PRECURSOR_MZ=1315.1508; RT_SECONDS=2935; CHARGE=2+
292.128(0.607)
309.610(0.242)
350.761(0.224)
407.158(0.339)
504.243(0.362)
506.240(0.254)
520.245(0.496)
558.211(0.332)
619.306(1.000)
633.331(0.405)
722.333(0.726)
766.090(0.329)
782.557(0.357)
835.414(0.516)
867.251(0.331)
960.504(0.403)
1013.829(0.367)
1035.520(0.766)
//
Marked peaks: 722.333 (y7); 835.414 (y8); 1035.520 (y10); 619.306 (b5); 960.504 (b8); 292.128 (int(YQ)); 407.158 (int(DYQ))
Best match: VDYQLIDISEDGFVSLLTDNGSTK [0.60]
Measured neutral mass: 2628.287 Da

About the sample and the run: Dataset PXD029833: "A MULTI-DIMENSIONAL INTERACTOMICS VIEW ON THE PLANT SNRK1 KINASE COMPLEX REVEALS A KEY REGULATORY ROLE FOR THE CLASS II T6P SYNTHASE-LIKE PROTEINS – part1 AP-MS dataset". The biological source of the sample is Arabidopsis thaliana. Digestion enzyme: trypsin.